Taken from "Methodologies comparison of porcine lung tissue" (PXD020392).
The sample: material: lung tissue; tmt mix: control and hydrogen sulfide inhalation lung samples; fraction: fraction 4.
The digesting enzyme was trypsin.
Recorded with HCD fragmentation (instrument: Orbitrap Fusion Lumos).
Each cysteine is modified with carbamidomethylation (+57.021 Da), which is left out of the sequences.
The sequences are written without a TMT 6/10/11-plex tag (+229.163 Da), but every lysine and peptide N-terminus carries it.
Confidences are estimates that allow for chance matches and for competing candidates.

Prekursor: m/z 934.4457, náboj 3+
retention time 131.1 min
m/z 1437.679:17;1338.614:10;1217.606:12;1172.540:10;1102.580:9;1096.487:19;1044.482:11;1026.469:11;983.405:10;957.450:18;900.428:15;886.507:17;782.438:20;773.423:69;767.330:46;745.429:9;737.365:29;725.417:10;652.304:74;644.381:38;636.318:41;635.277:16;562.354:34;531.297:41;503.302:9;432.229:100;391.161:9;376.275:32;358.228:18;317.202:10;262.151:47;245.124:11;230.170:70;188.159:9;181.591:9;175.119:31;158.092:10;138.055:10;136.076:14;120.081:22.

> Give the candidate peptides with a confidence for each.
QYDTYGSAGFDAGAGGSGQGYWK
Assignment confidence: almost certain, 99%

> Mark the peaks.
mz,ion
376.275,y(1) +K
562.354,y(2) +W
725.417,y(3) +Y
782.438,y(4) +G
358.228,b(1) +Q
636.318,b(3) +YD
737.365,b(4) +T
900.428,b(5) +Y
957.450,b(6) +G
1044.482,b(7) +S
1172.540,b(9) +AG
1026.469,b(7)-H2O
391.161,internal AGFD
120.081,Imm-F
136.076,Imm-Y
230.170,tag ion

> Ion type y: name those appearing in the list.
y1, y2, y3 and y4.